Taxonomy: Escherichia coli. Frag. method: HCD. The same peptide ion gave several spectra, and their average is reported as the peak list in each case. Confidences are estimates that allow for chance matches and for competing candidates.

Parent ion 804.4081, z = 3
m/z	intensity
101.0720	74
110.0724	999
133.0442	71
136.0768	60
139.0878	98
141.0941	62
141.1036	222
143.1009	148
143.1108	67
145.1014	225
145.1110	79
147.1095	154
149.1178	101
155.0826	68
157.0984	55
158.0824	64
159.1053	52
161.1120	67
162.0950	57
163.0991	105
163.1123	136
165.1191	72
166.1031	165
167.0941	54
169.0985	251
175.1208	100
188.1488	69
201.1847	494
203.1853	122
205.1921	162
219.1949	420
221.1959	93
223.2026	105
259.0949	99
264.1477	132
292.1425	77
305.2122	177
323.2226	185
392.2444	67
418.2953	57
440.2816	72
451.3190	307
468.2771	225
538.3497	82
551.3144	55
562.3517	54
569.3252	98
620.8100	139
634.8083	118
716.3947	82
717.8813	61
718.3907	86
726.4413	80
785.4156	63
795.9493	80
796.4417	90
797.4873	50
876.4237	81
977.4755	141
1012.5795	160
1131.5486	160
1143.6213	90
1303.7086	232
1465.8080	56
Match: [iTRAQ8plex]-YTFC[Carbamidomethyl]TPGHMGGTAFQK[iTRAQ8plex]
Assignment confidence: 0.99
Alternative assignments: -
Bonds covered: 11 of 15 | Protein: Inducible lysine decarboxylase (cadA, P0A9H3) | Location: 145-160 | Species: Escherichia coli
Peak labels: imm. Q 101.0720, imm. H 110.0724, imm. C(cam) 133.0442, imm. Y 136.0768, internal PGH 292.1425, whole tag 305.2122, a1 440.2816, y1 451.3190, b1 468.2771, b2-H2O 551.3144, y2-NH3 562.3517, b2 569.3252, b8^2 634.8083, b3 716.3947, y11^2 717.8813, y11^2 M+1 718.3907, y3 726.4413, y4 797.4873, b4 876.4237, b5 977.4755, y7 1012.5795, b7 1131.5486, y8 1143.6213